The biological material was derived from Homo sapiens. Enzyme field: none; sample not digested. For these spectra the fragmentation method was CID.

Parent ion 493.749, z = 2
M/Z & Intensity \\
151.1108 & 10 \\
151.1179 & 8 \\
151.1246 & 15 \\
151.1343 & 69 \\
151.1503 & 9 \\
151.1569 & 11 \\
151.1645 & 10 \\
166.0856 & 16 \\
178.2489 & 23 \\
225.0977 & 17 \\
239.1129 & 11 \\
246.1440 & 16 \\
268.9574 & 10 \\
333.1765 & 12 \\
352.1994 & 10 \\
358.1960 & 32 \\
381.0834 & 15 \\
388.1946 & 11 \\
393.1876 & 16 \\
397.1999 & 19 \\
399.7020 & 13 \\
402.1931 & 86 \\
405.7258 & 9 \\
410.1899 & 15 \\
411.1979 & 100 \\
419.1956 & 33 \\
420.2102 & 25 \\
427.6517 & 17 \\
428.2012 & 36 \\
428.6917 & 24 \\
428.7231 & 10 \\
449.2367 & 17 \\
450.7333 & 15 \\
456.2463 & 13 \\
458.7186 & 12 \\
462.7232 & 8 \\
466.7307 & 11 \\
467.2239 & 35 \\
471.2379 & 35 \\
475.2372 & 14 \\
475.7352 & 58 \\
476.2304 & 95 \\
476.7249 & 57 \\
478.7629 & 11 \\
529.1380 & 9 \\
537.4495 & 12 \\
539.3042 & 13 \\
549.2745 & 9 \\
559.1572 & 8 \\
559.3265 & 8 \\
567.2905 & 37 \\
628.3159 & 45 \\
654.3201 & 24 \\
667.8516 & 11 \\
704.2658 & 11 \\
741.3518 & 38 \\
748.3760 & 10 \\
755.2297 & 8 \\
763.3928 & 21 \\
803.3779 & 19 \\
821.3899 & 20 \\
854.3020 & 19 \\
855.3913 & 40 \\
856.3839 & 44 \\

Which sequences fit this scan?
THLSQSSNL
Probability: 99%
Runners-up: none close

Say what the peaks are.
mz,ion
239.1129,b2
246.1440,y2
333.1765,y3
352.1994,b3
402.1931,y4-18
419.1956,b8-18^2+
420.2102,y4
428.2012,b8^2+
549.2745,b5-18
567.2905,b5
654.3201,b6
741.3518,b7
748.3760,y7
855.3913,b8